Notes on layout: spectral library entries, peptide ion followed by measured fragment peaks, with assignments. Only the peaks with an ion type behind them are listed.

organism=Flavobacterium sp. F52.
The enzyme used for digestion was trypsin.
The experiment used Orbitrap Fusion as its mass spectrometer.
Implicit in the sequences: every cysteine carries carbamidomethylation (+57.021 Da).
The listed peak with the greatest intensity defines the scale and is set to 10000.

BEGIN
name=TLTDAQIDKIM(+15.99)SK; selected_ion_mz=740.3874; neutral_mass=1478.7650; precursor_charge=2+
MZ;relative abundance;assignment
1165.583;1363;y10 13C
1164.586;981;y10
1049.563;1160;y9
978.526;2416;y8
850.464;3984;y7
786.473;1232;y7-CH4SO
737.376;1758;y6
731.381;4977;prec-H2O²⁺
725.384;741;b7-H2O
719.379;1100;y6-H2O
708.389;6701;prec-CH4SO²⁺
689.854;1028;y12²⁺
680.857;993;y12-H2O²⁺
667.349;1363;b12²⁺
633.321;10000;y11²⁺
612.298;1148;b6-H2O
601.325;1352;y11-CH4SO²⁺
582.809;1973;y10²⁺
484.242;801;b5-H2O
431.214;1722;b4
381.182;741;y3
317.181;1065;y3-CH4SO
316.190;861;b3
215.142;2033;b2
END
Certainty: 0.99

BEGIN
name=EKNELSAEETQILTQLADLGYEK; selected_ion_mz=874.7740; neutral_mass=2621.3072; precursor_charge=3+
MZ;relative abundance;assignment
1137.575;3716;y10
1036.530;1930;y9
1007.997;1045;b18²⁺ 13C
1007.504;645;b18²⁺
949.985;1234;b17²⁺
914.464;3503;b16²⁺
908.469;4087;y8
905.964;1530;b16-NH3²⁺
869.102;5493;prec-NH3³⁺
868.769;2010;prec-H2O³⁺
857.924;2358;b15²⁺
848.917;1506;b15-H2O²⁺
795.385;10000;y7
793.898;3464;b14²⁺
785.387;1691;b14-NH3²⁺
784.887;1168;b14-H2O²⁺
772.375;560;b7
746.904;904;y13²⁺ 13C
746.406;871;y13²⁺
743.373;3047;b13²⁺
734.863;1427;b13-NH3²⁺
734.365;932;b13-H2O²⁺
724.345;3484;y6
701.345;781;b6
686.829;5054;b12²⁺
682.371;1074;y12²⁺
677.821;1346;b12-H2O²⁺
630.288;5020;b11²⁺
625.832;2133;y11²⁺
621.282;682;b11-H2O²⁺
614.309;1958;b5
609.320;1747;y5
596.309;885;b5-H2O
586.317;725;a5
569.292;1949;y10²⁺
560.783;725;y10-NH3²⁺
557.259;617;b10-H2O²⁺
496.238;3794;y4
439.213;975;y3
END
Certainty: 0.99

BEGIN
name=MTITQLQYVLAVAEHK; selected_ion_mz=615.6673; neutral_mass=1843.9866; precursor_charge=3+
MZ;relative abundance;assignment
1157.634;1138;y10
1029.568;4546;y9
979.488;1212;b8
866.507;5312;y8
857.977;1032;y15²⁺ 13C
857.476;761;y15²⁺
848.467;522;y15-H2O²⁺
816.424;2441;b7
806.954;2418;y14²⁺
798.421;730;b7-H2O
767.437;10000;y7
750.409;3684;y13²⁺
749.428;450;y7-H2O
741.405;699;y13-H2O²⁺
699.885;1403;y12²⁺
691.376;1475;y12-NH3²⁺
690.883;918;y12-H2O²⁺
688.365;1092;b6
670.357;1083;b6-H2O
654.354;7563;y6
636.359;1996;y11²⁺ 13C
635.861;1816;y11²⁺
583.318;4062;y5
579.317;482;y10²⁺
575.281;1686;b5
557.275;1086;b5-H2O
484.250;3916;y4
471.254;904;TQLQ internal
456.279;952;ITQL internal
447.225;665;b4
444.243;476;TITQ internal
433.756;416;y8²⁺
413.213;1098;y3
395.202;419;y3-H2O
384.223;610;y7²⁺
343.197;1323;ITQ internal
328.167;1315;b3-H2O
325.188;795;ITQ-H2O internal
284.170;1466;y2
230.114;425;TQ internal
END
Certainty: 0.99